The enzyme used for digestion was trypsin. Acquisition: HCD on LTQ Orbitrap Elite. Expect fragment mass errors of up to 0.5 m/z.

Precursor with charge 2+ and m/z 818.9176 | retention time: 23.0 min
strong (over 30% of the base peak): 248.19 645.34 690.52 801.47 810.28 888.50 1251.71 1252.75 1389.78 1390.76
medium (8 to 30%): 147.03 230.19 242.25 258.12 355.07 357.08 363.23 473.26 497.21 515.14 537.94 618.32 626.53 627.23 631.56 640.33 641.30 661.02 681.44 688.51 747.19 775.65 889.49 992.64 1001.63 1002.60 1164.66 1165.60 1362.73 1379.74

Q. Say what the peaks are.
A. 147.03: y1, 248.19: y2, 363.23: y3, 645.34: y6, 801.47: y7, 888.50: y8, 1001.63: y9, 1164.66: y10, 1251.71: y11, 626.53: y11(2+), 1379.74: y12, 690.52: y12(2+), 747.19: y13(2+), 775.65: y14(2+), 258.12: b3, 473.26: b5, 992.64: b9, 1389.78: b13, 1362.73: y12-NH3, 681.44: y12-H2O(2+), 618.32: b6-H2O, 230.19: a3 or y2-H2O, 810.28: precursor-H2O(2+), 889.49: y8+i, 1002.60: y9+i, 1165.60: y10+i, 1252.75: y11+i, 1390.76: b13+i

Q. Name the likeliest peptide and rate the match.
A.
#1 SGLQSYISRPNADTK, probability 0.99

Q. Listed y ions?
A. y1, y2, y3, y6, y7, y8, y9, y10, y11, y12, y13 and y14.

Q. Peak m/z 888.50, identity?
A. The peak at m/z 888.50 is y8: the last 8 residues (SRPNADTK), charge 1+.